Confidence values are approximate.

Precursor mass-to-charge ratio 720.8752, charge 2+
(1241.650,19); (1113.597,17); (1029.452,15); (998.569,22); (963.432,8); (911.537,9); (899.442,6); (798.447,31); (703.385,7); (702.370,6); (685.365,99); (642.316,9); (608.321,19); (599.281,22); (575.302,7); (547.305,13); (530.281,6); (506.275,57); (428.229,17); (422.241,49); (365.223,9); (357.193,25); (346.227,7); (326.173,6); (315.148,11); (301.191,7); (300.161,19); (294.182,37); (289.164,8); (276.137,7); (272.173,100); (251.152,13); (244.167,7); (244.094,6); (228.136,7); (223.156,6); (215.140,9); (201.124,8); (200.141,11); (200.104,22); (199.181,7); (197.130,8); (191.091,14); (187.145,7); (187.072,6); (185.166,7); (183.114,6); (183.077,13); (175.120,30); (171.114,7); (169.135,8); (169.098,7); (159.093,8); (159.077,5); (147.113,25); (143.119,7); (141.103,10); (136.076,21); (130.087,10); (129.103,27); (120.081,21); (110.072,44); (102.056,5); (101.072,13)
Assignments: 175.120 [y1]; 289.164 [y2]; 685.365 [y6]; 798.447 [y7]; 911.537 [y8]; 998.569 [y9]; 1113.597 [y10]; 1241.650 [y11]; 200.104 [b2]; 183.077 [b2-NH3]; 101.072 [imm(Q)]; 102.056 [imm(E)]
Suggested sequence: AQQDSLLPAVENR, 0.99
Mods: none
Chemical formula: C60H101N19O22
Theoretical neutral mass: 1439.7369 Da
Mass error: -0.7 ppm
Intensity explained: 27%
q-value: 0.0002
Protein match: Replication-associated recombination protein A (rarA, A0ABY3ZCK6)
Precursor neutral mass: 1439.736 Da
Order not shown by the fragments: A1-Q2, P8-E11

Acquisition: Sample species: Streptomyces rimosus subsp. rimosus. Conditions of this sample: material: cells. For digestion, trypsin was used. Mass spectrometer: Q Exactive HF. Processing: isotope clusters collapsed and converted to charge 1; other peaks left as measured.